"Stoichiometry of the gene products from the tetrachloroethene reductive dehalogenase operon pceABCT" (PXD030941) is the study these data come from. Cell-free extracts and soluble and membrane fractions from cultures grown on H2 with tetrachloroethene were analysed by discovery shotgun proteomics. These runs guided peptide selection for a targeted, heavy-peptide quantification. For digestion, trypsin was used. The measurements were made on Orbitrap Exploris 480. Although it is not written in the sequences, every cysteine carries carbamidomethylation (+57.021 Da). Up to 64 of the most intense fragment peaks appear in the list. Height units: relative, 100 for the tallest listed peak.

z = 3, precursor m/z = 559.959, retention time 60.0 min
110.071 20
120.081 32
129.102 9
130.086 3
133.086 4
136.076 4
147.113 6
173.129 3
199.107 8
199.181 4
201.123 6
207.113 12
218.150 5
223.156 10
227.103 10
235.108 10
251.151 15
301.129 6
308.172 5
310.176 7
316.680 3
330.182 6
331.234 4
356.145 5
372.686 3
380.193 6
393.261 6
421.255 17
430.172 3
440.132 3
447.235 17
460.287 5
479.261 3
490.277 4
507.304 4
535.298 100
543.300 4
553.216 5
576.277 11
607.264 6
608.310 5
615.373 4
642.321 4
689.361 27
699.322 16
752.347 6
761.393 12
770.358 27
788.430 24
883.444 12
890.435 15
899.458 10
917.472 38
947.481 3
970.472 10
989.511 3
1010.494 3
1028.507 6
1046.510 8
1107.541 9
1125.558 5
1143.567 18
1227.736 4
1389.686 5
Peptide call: HLGINPEEVLEHYK (prob. 99%)
PTMs: none
Calculated monoisotopic mass: 1676.8522 Da
Bond coverage: 12 of 13
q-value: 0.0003
Labelled peaks:
535.30,b5+
917.47,y7+
689.36,y5+
788.43,y6+
110.07,imm. H
1143.57,y9+
421.26,b4+
447.24,y3+
890.44,b8+
251.15,b2+
761.39,b7+
576.28,y4+
227.10,internal PE
223.16,a2+
899.46,y7-H2O+
129.10,y1-H2O+
1046.51,y8+
199.11,internal PE-CO
310.18,y2+
380.19,internal LEH
1028.51,y8-H2O+
393.26,a4+
301.13,internal HY
147.11,y1+
356.15,internal PEE
308.17,b3+
1125.56,y9-H2O+
136.08,imm. Y
507.30,a5+
989.51,b9+
316.68,b6++
430.17,internal EHY
130.09,y1-NH3+
372.69,b7-NH3++
479.26,internal VLEH